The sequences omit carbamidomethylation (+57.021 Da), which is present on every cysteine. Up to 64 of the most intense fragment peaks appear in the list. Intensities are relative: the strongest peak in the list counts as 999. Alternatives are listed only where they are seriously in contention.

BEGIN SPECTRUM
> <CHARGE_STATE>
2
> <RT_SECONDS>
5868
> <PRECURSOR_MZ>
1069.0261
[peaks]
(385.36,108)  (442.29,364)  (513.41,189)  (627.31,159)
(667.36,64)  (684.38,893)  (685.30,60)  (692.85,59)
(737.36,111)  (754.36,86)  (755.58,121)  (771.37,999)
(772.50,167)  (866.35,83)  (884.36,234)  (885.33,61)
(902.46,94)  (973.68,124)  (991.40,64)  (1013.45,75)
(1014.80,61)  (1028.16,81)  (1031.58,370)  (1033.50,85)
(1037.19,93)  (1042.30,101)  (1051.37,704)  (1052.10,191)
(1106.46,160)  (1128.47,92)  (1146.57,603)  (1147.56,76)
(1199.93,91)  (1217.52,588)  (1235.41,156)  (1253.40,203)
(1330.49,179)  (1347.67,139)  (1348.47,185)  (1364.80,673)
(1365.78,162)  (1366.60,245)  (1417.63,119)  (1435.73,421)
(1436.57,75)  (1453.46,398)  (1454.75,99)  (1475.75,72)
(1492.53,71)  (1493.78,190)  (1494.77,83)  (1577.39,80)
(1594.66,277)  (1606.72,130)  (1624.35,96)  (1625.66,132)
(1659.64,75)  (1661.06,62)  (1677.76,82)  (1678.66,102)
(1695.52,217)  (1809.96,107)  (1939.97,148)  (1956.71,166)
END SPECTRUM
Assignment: AGTLSITEFADM(ox)LSGNAGGFR(+6), firm
Modifications: oxidation on M12 and a heavy SILAC label on R21
Chemical formula: C85[13C]6H143N25O32S
Precursor mass error: +5.8 ppm
Intensity explained: 79%
Cleavages seen: 16 of 20
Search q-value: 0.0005
Protein: Plectin (Plec, Q9QXS1)
Species: Mus musculus
Observed mass: 2136.038 Da
Residues the ladder does not order: G2-I6
Assignments:
| m/z | ion |
|---|---|
| 385.36 | y(3) |
| 442.29 | y(4) |
| 513.41 | y(5) |
| 627.31 | y(6) |
| 667.36 | y(7)-NH3 |
| 684.38 | y(7) |
| 685.30 | y(7) M+1 |
| 754.36 | y(8)-NH3 |
| 771.37 | y(8) |
| 772.50 | y(8) M+1 |
| 866.35 | y(9)-H2O |
| 884.36 | y(9) |
| 885.33 | y(9) M+1 |
| 902.46 | b(9)-H2O |
| 991.40 | b(10) |
| 1013.45 | y(10)-H2O |
| 1031.58 | y(10) |
| 1033.50 | y(20)++ |
| 1106.46 | b(11) |
| 1128.47 | y(11)-H2O |
| 1146.57 | y(11) |
| 1147.56 | y(11) M+1 |
| 1217.52 | y(12) |
| 1235.41 | b(12)-H2O |
| 1253.40 | b(12) |
| 1347.67 | y(13)-NH3 |
| 1348.47 | b(13)-H2O |
| 1364.80 | y(13) |
| 1365.78 | y(13) M+1 |
| 1366.60 | b(13) |
| 1435.73 | b(14)-H2O |
| 1436.57 | b(14)-H2O M+1 |
| 1453.46 | b(14) |
| 1475.75 | y(14)-H2O |
| 1492.53 | b(15)-H2O |
| 1493.78 | y(14) |
| 1494.77 | y(14) M+1 |
| 1594.66 | y(15) |
| 1606.72 | b(16)-H2O |
| 1677.76 | b(17)-H2O |
| 1678.66 | b(17)-NH3 |
| 1695.52 | b(17) |
| 1809.96 | b(19) |
| 1939.97 | b(20)-NH3 |
| 1956.71 | b(20) |

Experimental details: Taxonomy: Mus musculus. Recorded for this sample: strain: TtT/GF; material: cultured cells; silac mix: vehicle (light) and TGFβ (heavy); fraction: fraction 4. The digestion used trypsin. Spectra from LTQ Orbitrap. MS2 resolution: low (0.5 m/z tolerance).